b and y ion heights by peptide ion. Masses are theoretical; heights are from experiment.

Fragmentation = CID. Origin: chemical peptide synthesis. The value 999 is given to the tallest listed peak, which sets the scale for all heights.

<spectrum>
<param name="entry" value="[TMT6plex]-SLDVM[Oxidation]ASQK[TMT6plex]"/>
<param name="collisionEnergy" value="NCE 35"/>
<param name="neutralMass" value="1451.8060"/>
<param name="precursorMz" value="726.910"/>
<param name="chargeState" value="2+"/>
<mz_array>317.202 376.276 430.286 504.334 545.313 591.366 644.382 662.403 791.417 809.439 862.454 908.507 949.486 1023.534 1077.545 1136.618</mz_array>
<intensity_array>90 160 90 80 999 170 260 200 80 110 70 480 50 90 70 50</intensity_array>
<assignment>"b1" "y1" "b2" "y2" "b3" "y3" "b4" "y4" "b5" "y5" "b6" "y6" "b7" "y7" "b8" "y8"</assignment>
</spectrum>

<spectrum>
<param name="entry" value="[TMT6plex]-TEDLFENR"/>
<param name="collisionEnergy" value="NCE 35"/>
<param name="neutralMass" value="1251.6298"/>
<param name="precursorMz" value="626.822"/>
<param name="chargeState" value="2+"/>
<mz_array>289.162 331.218 339.682 418.204 460.260 461.717 565.273 575.287 678.357 688.371 793.384 835.440 922.427 964.482 1078.525</mz_array>
<intensity_array>420 50 10 30 110 30 40 999 839 170 110 190 50 609 110</intensity_array>
<assignment>"y2" "b1" "y5 2+" "y3" "b2" "y7 2+" "y4" "b3" "y5" "b4" "y6" "b5" "y7" "b6" "b7"</assignment>
</spectrum>

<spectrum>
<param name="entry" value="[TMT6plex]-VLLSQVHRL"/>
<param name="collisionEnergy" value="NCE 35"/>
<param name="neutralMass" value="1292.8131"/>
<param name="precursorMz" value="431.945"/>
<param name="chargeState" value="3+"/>
<mz_array>132.102 213.135 262.669 288.203 326.698 329.239 370.214 425.262 442.323 503.816 524.330 555.407 581.867 642.439 652.389 739.421 770.497 869.566</mz_array>
<intensity_array>50 100 100 120 50 30 210 879 300 90 999 529 270 150 110 60 240 50</intensity_array>
<assignment>"y1" "y3 2+" "y4 2+" "y2" "y5 2+" "b1" "y6 2+" "y3" "b2" "b7 2+" "y4" "b3" "b8 2+" "b4" "y5" "y6" "b5" "b6"</assignment>
</spectrum>

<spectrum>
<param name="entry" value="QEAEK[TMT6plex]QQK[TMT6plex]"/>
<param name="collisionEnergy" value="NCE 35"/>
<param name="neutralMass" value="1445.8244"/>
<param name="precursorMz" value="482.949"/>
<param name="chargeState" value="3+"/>
<mz_array>252.671 258.108 316.700 329.146 376.276 408.227 458.188 472.256 495.329 504.334 536.285 559.850 595.369 632.393 659.890 815.446</mz_array>
<intensity_array>62 123 123 37 999 222 62 308 592 629 185 123 617 321 62 25</intensity_array>
<assignment>"y2 2+" "b2" "y3 2+" "b3" "y1" "b5 2+" "b4" "b6 2+" "y4 2+" "y2" "b7 2+" "y5 2+" "y6 2+" "y3" "y7 2+" "b5"</assignment>
</spectrum>

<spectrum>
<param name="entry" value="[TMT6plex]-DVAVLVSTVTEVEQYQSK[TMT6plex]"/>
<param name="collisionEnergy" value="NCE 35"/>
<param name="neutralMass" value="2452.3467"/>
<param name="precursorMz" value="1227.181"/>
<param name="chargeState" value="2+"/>
<mz_array>345.197 376.276 444.266 463.308 515.303 591.366 614.371 720.383 727.455 754.430 770.906 826.524 863.957 882.488 913.556 920.499 970.033 1011.531 1014.603 1055.086 1110.599 1113.672 1214.719 1239.642 1340.690 1343.762 1439.758 1442.830 1540.806 1571.873 1627.838 1699.932 1726.906 1839.990 1862.995 1939.059 1991.053</mz_array>
<intensity_array>70 20 290 170 639 200 729 50 999 230 10 869 20 220 290 10 20 340 60 10 450 160 60 170 799 120 200 210 310 100 719 80 330 150 40 70 30</intensity_array>
<assignment>"b1" "y1" "b2" "y2" "b3" "y3" "b4" "y10 2+" "b5" "y4" "y11 2+" "b6" "y13 2+" "y5" "b7" "y14 2+" "y15 2+" "y6" "b8" "y17 2+" "y7" "b9" "b10" "y8" "y9" "b11" "y10" "b12" "y11" "b13" "y12" "b14" "y13" "y14" "b15" "y15" "b16"</assignment>
</spectrum>

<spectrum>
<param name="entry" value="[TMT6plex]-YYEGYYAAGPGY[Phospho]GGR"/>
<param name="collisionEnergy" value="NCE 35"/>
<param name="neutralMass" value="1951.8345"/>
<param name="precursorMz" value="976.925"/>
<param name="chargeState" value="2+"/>
<mz_array>289.162 372.147 393.234 443.184 532.192 556.297 589.213 606.248 634.758 685.339 686.266 699.280 742.361 743.287 814.324 885.361 905.424 1048.425 1068.488 1139.525 1210.562 1211.488 1267.583 1268.510 1364.636 1397.552 1421.657 1560.615 1664.687 1778.730</mz_array>
<intensity_array>10 20 290 30 70 290 120 70 10 649 699 60 300 999 679 539 709 360 779 839 889 609 490 899 50 90 40 270 60 100</intensity_array>
<assignment>"y3" "y7 2+" "b1" "y9 2+" "y4" "b2" "y5" "y11 2+" "y12 2+" "b3" "y6" "y13 2+" "b4" "y7" "y8" "y9" "b5" "y10" "b6" "b7" "b8" "y11" "b9" "y12" "b10" "y13" "b11" "y14" "b12" "b14"</assignment>
</spectrum>

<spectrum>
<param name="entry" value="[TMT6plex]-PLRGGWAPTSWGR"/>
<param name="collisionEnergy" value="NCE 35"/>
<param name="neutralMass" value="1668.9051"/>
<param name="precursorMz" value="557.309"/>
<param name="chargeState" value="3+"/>
<mz_array>175.119 232.140 298.708 303.653 327.223 352.180 355.729 387.698 418.220 440.307 448.769 480.738 484.287 505.252 509.249 532.814 583.338 596.408 606.299 615.810 626.854 653.430 672.352 703.352 710.451 719.893 748.404 774.389 896.530 960.469 967.568 1017.490 1074.512 1252.700</mz_array>
<intensity_array>60 30 30 20 40 250 180 50 130 60 490 50 709 320 80 210 230 40 300 80 260 50 30 999 120 140 420 160 100 30 180 30 30 20</intensity_array>
<assignment>"y1" "y2" "b3 2+" "y5 2+" "b1" "y6 2+" "b5 2+" "y7 2+" "y3" "b2" "b6 2+" "y8 2+" "b7 2+" "y4" "y9 2+" "b8 2+" "b9 2+" "b3" "y5" "y11 2+" "b10 2+" "b4" "y12 2+" "y6" "b5" "b11 2+" "b12 2+" "y7" "b6" "y8" "b7" "y9" "y10" "b10"</assignment>
</spectrum>

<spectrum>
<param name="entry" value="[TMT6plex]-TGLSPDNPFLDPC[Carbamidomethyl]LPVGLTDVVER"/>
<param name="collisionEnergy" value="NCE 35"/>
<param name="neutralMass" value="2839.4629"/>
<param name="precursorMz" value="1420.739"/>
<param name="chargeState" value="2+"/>
<mz_array>501.323 502.298 588.355 800.435 888.479 914.478 915.477 1011.531 1084.600 1158.599 1197.684 1271.683 1357.714 1386.710 1454.767 1569.794 1643.794 1682.878 1756.878 1829.947 1926.999</mz_array>
<intensity_array>30 40 50 210 20 90 30 10 130 40 10 40 40 829 999 50 20 10 40 20 30</intensity_array>
<assignment>"b3" "y4" "b4" "b6" "y8" "b7" "y16 2+" "b8" "y10" "b9" "y11" "b10" "y12" "b11" "y13" "y14" "b13" "y15" "b14" "y16" "y17"</assignment>
</spectrum>

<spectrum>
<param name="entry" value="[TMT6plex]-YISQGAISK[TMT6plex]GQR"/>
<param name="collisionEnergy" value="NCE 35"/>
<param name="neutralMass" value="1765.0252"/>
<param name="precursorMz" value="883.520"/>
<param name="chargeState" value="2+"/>
<mz_array>360.199 393.234 506.318 523.319 587.349 593.350 630.865 687.407 703.924 717.457 721.408 732.435 778.430 796.464 804.489 849.467 917.573 962.551 988.610 1045.632 1049.583 1173.690 1260.722 1373.806 1406.841 1463.862 1591.921</mz_array>
<intensity_array>60 669 490 40 50 240 90 110 210 150 300 100 270 370 969 370 210 350 180 639 80 250 999 529 50 30 240</intensity_array>
<assignment>"y3" "b1" "b2" "y8 2+" "y9 2+" "b3" "y10 2+" "y11 2+" "b9 2+" "y4" "b4" "b10 2+" "b5" "b11 2+" "y5" "b6" "y6" "b7" "y7" "y8" "b8" "y9" "y10" "y11" "b9" "b10" "b11"</assignment>
</spectrum>

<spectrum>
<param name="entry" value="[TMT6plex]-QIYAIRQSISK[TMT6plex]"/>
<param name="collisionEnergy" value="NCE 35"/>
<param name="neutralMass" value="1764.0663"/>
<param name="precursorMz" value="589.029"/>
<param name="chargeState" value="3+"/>
<mz_array>188.642 358.229 376.276 463.308 471.313 474.295 487.803 530.837 551.832 566.356 576.392 595.348 634.376 647.888 651.890 663.424 695.406 704.430 705.413 791.482 818.497 947.584 974.598 1302.773</mz_array>
<intensity_array>20 240 160 559 190 110 370 40 70 150 200 70 190 370 50 300 120 999 629 320 290 10 20 10</intensity_array>
<assignment>"y1 2+" "b1" "y1" "y2" "b2" "y6 2+" "b6 2+" "y7 2+" "b7 2+" "y8 2+" "y3" "b8 2+" "b3" "y9 2+" "b9 2+" "y4" "b10 2+" "y10 2+" "b4" "y5" "b5" "y6" "b6" "b9"</assignment>
</spectrum>

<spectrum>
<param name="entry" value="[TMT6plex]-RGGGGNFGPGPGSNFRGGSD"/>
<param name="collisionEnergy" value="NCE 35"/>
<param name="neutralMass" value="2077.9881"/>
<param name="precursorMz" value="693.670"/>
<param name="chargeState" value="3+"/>
<mz_array>221.077 250.661 307.682 335.120 364.704 376.670 386.271 420.186 438.238 443.293 466.749 491.221 497.223 500.314 515.275 525.734 543.786 557.336 574.260 592.312 602.771 614.357 620.823 638.289 664.339 676.305 721.360 728.400 733.326 752.332 761.837 790.348 794.895 818.859 839.364 847.369 872.945 875.469 896.386 901.456 929.967 932.490 973.483 993.438 1050.460 1086.564 1147.513 1204.534 1351.603</mz_array>
<intensity_array>10 10 10 10 150 20 50 20 130 10 999 90 629 30 340 190 999 40 929 130 310 110 230 180 290 230 90 270 20 170 50 20 50 40 240 260 100 230 270 40 50 769 10 619 320 160 250 100 10</intensity_array>
<assignment>"y2" "b3 2+" "b5 2+" "y4" "b6 2+" "y7 2+" "b1" "y8 2+" "b7 2+" "b2" "b8 2+" "y5" "y10 2+" "b3" "b9 2+" "y11 2+" "b10 2+" "b4" "y12 2+" "b11 2+" "y13 2+" "b5" "b12 2+" "y6" "b13 2+" "y14 2+" "b14 2+" "b6" "y15 2+" "y7" "y16 2+" "y17 2+" "b15 2+" "y18 2+" "y8" "y19 2+" "b16 2+" "b7" "y9" "b17 2+" "b18 2+" "b8" "b19 2+" "y10" "y11" "b10" "y12" "y13" "y14"</assignment>
</spectrum>

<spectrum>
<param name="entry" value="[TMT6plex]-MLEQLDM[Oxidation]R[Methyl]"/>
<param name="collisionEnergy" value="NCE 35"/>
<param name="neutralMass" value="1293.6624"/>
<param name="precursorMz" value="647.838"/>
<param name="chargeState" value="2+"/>
<mz_array>336.170 361.211 474.295 603.337 692.340 731.396 821.382 844.480 934.466 959.507 1106.542</mz_array>
<intensity_array>220 30 20 50 20 30 10 30 30 999 20</intensity_array>
<assignment>"y2" "b1" "b2" "b3" "y5" "b4" "y6" "b5" "y7" "b6" "b7"</assignment>
</spectrum>

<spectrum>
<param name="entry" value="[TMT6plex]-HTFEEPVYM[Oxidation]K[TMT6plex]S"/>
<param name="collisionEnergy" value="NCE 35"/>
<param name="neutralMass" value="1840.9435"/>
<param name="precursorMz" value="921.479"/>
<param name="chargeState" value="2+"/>
<mz_array>367.229 463.308 468.277 485.267 610.343 614.310 615.345 616.811 738.368 744.388 773.406 868.958 872.475 873.430 969.528 970.483 1069.552 1098.570 1227.613 1232.615 1374.681 1379.650 1475.729</mz_array>
<intensity_array>260 110 140 20 60 20 150 40 20 569 140 410 180 999 629 220 230 300 170 160 180 60 270</intensity_array>
<assignment>"b1" "y2" "b2" "y6 2+" "y3" "y8 2+" "b3" "b8 2+" "y10 2+" "b4" "y4" "b10 2+" "y5" "b5" "y6" "b6" "b7" "y7" "y8" "b8" "y9" "b9" "y10"</assignment>
</spectrum>